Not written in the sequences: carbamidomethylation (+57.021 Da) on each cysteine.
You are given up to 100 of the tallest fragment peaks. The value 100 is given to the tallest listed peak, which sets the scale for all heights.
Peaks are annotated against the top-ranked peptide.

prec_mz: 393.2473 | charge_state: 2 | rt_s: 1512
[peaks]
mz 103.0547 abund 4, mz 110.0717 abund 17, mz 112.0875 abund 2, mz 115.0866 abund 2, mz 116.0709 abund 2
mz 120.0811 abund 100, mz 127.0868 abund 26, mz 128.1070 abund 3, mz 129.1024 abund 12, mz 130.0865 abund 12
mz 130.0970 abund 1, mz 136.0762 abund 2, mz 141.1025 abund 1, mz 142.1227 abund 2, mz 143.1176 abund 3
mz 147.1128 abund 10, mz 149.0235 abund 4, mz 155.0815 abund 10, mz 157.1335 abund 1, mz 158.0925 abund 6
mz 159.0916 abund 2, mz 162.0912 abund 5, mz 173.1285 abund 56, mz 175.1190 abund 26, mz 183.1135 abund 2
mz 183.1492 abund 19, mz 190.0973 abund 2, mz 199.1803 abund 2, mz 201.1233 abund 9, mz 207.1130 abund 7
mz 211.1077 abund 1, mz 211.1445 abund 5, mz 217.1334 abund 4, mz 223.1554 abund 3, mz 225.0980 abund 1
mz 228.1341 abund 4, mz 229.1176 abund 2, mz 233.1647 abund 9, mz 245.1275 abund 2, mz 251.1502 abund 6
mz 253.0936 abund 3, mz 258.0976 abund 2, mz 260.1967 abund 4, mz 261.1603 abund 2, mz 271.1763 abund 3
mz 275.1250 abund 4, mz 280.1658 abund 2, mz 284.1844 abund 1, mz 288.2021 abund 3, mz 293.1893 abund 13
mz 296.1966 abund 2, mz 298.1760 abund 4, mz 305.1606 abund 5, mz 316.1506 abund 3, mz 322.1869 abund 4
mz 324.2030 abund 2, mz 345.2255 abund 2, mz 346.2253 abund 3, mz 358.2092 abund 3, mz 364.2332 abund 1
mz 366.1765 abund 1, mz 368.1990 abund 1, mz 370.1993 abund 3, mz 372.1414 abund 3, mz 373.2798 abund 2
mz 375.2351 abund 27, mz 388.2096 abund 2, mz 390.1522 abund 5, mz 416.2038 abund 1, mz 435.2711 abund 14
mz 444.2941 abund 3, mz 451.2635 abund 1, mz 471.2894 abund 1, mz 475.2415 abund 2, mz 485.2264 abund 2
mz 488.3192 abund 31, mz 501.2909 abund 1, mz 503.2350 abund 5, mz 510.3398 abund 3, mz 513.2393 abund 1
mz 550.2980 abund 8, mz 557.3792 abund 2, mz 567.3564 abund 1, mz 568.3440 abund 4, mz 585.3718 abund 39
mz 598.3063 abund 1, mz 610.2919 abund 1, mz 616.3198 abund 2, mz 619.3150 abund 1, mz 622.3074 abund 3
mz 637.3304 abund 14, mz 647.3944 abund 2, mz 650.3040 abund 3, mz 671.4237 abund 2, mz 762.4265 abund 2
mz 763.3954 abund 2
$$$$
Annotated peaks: y1 at 175.1190, y2 at 288.2021, y3 at 375.2351, y4 at 488.3192, y5 at 585.3718, y5++ at 293.1893, b2 at 201.1233, b3 at 298.1760, y1-NH3 at 158.0925, y2-NH3 at 271.1763, y3-NH3 at 358.2092, y4-NH3 at 471.2894, y5-H2O at 567.3564, y5-NH3 at 568.3440, y5-H2O++ at 284.1844, b2-H2O at 183.1135, b3-H2O at 280.1658, a2 at 173.1285, immonium R-NH3 at 112.0875
Suggested sequence: SLPLSLR (99%)
Molecular formula: C35H64N10O10
Monoisotopic mass: 784.4807 Da
Bonds covered: 5 of 6
Neutral mass: 784.480 Da
Stretches of unproven order: S1-L2
Probably mixed in: GPFIDHHLLK (3+), giving y1 at 147.1128, b2 at 155.0815, y2 at 260.1967, y3 at 373.2798, y4 at 510.3398, y5 at 647.3944, y6 at 762.4265

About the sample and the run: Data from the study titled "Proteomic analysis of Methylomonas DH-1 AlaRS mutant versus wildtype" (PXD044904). Sample origin: Methylomonas sp. The study asks why a single-point mutation (L219M) in alanyl-tRNA synthetase raises lactate tolerance in the methanotroph Methylomonas sp. DH-1. Whole-cell proteomes of strains carrying wild-type AlaRS or AlaRS L219M were compared under normal growth and lactate stress. Recorded for this sample: strain: DH-1; material: cells; medium: nitrate mineral salts medium with 20% methane. Enzymatic digestion was performed using trypsin. Instrument: Q Exactive Plus (fragmentation by HCD).